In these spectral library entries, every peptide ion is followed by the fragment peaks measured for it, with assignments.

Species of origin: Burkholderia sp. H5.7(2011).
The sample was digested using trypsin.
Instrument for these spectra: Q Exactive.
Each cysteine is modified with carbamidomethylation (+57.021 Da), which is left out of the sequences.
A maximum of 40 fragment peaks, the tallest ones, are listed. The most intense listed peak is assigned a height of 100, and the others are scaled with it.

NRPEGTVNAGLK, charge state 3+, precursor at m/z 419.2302
87.056 21 a1
120.081 13
129.102 72 y1-H2O
130.086 42 y1-NH3
136.075 27
147.113 70 y1
157.061 20
173.129 17
175.071 14
175.119 26
186.087 30 int. NA
199.108 13
203.066 14
243.109 36 int. NAG
246.156 18
254.124 37 b2-NH3
260.196 23 y2
271.151 37 b2
317.218 46 y3
334.157 22
340.695 13
354.692 40
356.166 26
383.214 13
388.254 39 y4
393.224 18
398.203 37
485.271 23 y5-NH3
497.246 32 b4
502.297 100 y5
522.268 17
554.267 49 b5
596.285 20
601.367 49 y6
611.286 19
627.320 19 a6
637.298 86 b6-H2O
655.314 49 b6
667.303 21
752.317 17
Estimated probability: 99%

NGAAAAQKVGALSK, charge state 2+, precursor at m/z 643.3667
110.071 34
129.102 59 y1-H2O
130.087 19 y1-NH3
147.113 42 y1
172.071 58 b2
175.119 32
208.136 50
234.145 33 y2
243.109 100 b3
303.673 19
314.147 33 b4
340.160 11
368.157 10 b5-NH3
469.314 11
475.285 16 y5
486.796 12 y10++
522.316 12 y11++
574.355 19 y6
604.244 11
634.837 20
635.347 15
702.450 13 y7
901.544 45 y9
972.576 54 y10
973.594 11
1043.604 39 y11
1044.621 17
Estimated probability: 99%

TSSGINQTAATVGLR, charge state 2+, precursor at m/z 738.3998
120.081 18
129.102 19
131.081 10
136.076 42
147.113 15
171.076 13 b2-H2O
175.119 13 y1
207.112 74
235.107 17
303.658 42
304.129 33
315.129 19 b4-H2O
317.217 16
333.142 13 b4
345.224 17 y3
418.227 18
545.337 16 y5
588.239 12
592.344 16
616.371 40 y6
687.413 51 y7
720.396 13
777.449 20
788.458 76 y8
883.459 43
916.508 43 y9
954.498 44
1013.542 19 y10-NH3
1030.566 100 y10
1083.562 15
1240.617 14
1241.635 15
Estimated probability: 99%

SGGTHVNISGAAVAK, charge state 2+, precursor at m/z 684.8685
110.072 24 imm(H)
129.103 52 y1-H2O
130.087 27 y1-NH3
147.113 57 y1
175.120 14
200.140 18 y2-H2O
218.150 100 y2
235.108 14
272.172 65
317.220 26 y3
388.254 14 y4
412.194 30 a5
422.179 19 b5-H2O
440.190 57 b5
455.722 12 b10++
491.241 40 b11++
511.265 31 a6
516.316 12 y6
526.760 22 b12++
533.805 42 y11++
539.258 55 b6
603.349 34 y7
613.333 13
653.303 23 b7
662.956 12
675.862 27 p-H2O++
676.346 26 p-NH3++
716.427 13 y8
766.386 34 b8
830.475 82 y9
853.414 12 b9
854.438 12
900.429 13
910.439 17 b10
929.546 49 y10
981.477 42 b11
1052.514 96 b12
1066.604 14 y11
1151.580 33 b13
1222.619 15 b14
Estimated probability: 99%